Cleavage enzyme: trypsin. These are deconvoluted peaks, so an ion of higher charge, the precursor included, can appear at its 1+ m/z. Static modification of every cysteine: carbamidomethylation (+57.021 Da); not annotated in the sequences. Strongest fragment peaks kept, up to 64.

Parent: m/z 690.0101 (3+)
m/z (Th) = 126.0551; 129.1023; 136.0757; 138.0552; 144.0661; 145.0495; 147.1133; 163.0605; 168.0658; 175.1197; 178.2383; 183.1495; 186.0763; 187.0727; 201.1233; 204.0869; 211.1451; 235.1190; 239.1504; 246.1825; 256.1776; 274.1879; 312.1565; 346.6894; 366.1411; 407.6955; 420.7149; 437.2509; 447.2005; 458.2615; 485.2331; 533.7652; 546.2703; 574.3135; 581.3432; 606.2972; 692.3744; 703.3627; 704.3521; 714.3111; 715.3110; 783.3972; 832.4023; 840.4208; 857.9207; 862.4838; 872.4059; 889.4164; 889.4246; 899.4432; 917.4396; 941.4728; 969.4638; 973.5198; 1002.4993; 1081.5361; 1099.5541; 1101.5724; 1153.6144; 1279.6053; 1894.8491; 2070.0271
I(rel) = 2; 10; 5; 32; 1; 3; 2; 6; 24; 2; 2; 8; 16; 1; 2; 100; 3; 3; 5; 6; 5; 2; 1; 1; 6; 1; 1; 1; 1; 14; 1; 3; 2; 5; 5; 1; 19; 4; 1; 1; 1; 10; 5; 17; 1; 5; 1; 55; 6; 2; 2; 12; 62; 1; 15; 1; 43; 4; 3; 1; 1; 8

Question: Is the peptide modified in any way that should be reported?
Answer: The answer is no.

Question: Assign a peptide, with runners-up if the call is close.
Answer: VRPLDSDGEPIGEEHYVR (confidence 99%)

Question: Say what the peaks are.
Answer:
- 969.4638: b9
- 889.4164: y7
- 1099.5541: y9
- 840.4208: b8
- 1002.4993: y8
- 941.4728: a9
- 783.3972: b7
- 183.1495: internal PL-CO
- 256.1776: b2
- 239.1504: b2-NH3
- 136.0757: imm. Y
- 574.3135: y4
- 832.4023: y6
- 581.3432: b5
- 703.3627: y5
- 211.1451: internal PL
- 533.7652: b10 2+
- 274.1879: y2
- 175.1197: y1
- 1081.5361: y9-H2O
- 437.2509: y3
- 420.7149: b8 2+
- 606.2972: y10-NH3 2+
- 485.2331: b9 2+
- 187.0727: internal GE
- 407.6955: y6-H2O 2+

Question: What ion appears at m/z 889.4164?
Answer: The annotation at m/z 889.4164 is y7, which stands for the last 7 residues (GEEHYVR), charge 1+.